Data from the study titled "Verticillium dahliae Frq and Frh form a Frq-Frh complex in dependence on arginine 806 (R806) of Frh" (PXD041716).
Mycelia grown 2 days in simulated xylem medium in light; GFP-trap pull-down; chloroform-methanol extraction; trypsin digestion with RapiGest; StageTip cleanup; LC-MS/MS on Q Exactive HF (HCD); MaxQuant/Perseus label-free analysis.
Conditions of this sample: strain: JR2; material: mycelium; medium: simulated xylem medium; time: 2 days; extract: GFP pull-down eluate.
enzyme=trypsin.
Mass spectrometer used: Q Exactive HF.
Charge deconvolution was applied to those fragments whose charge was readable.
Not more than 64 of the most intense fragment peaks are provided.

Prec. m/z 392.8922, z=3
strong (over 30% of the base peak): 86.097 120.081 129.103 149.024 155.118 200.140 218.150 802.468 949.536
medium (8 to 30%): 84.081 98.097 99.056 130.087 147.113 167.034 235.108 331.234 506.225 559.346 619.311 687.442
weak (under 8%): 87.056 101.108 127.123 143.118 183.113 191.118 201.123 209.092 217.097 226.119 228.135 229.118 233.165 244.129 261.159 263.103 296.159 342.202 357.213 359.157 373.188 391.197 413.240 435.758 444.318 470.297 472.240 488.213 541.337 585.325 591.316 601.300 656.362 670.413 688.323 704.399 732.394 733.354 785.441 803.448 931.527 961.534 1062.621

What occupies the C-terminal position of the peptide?
Lysine, K.

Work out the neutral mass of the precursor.
1175.655 Da, calculated as (m/z − 1.00728) × 3.

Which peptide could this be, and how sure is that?
(+57.02)-GLFDKDLIAK [85%]

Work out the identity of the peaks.
84.081 [imm K-NH3], 86.097 [imm L/I], 87.056 [a1+], 101.108 [imm K], 120.081 [imm F], 129.103 [y1-H2O+], 130.087 [y1-NH3+], 147.113 [y1+], 200.140 [a2+], 201.123 [y2-NH3+], 218.150 [y2+], 228.135 [b2+], 229.118 [internal-DL], 233.165 [internal-LF-CO], 235.108 [internal-FD-CO], 244.129 [internal-DK], 261.159 [internal-LF], 263.103 [internal-FD], 331.234 [y3+], 342.202 [internal-DLI], 357.213 [internal-KDL], 359.157 [internal-DKD], 391.197 [internal-FDK], 413.240 [internal-DLIA], 444.318 [y4+], 470.297 [internal-KDLI], 472.240 [internal-DKDL], 506.225 [internal-FDKD], 541.337 [y5-H2O+], 559.346 [y5+], 601.300 [b5-NH3+], 670.413 [y6-NH3+], 687.442 [y6+], 733.354 [b6+], 785.441 [y7-NH3+], 802.468 [y7+], 931.527 [y8-H2O+], 949.536 [y8+], 1062.621 [y9+]

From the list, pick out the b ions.
b2 and b6.

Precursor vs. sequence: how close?
Calculated m/z: 392.8923; error: -0.2 ppm.

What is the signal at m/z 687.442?
m/z 687.442 is due to y6+, that is, the last 6 residues (KDLIAK), charge 1+.

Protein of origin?
Formate dehydrogenase (BJF96_g1329, A0AA44WQ41), residues 238 to 247.